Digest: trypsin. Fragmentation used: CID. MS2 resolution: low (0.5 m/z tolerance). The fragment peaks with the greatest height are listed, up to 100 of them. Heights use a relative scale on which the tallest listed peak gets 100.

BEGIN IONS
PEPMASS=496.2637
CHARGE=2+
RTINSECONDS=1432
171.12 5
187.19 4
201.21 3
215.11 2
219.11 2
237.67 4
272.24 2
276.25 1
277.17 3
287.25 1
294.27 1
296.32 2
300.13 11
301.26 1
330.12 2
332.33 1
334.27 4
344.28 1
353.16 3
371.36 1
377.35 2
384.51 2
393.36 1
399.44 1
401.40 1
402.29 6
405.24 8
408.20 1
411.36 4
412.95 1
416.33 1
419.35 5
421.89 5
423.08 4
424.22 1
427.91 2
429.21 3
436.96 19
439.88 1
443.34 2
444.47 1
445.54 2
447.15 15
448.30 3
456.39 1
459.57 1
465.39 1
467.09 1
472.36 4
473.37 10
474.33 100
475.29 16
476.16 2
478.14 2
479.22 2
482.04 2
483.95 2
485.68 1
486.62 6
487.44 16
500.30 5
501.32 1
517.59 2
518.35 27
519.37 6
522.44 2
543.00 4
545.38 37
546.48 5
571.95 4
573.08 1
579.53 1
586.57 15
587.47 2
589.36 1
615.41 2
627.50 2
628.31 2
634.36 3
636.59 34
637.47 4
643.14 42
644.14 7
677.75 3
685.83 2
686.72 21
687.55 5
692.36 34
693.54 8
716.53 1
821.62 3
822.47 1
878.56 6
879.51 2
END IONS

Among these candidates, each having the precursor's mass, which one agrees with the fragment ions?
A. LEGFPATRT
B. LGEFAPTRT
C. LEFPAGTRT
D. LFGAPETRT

Candidate B.

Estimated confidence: 99%
Marked peaks: 474.33 is y4, 237.67 is y4 2+, 545.38 is y5 +A, 692.36 is y6 +F, 878.56 is y8 +GE, 171.12 is b2 +LG, 300.13 is b3 +E, 447.15 is b4 +F, 518.35 is b5 +A, 436.96 is b8 2+ +PTR, 429.21 is b4-H2O, 500.30 is b5-H2O, 487.44 is precursor-H2O 2+, 448.30 is b4 iso1, 475.29 is y4 iso1, 501.32 is b5-H2O iso1, 519.37 is b5 iso1, 546.48 is y5 iso1, 693.54 is y6 iso1, 879.51 is y8 iso1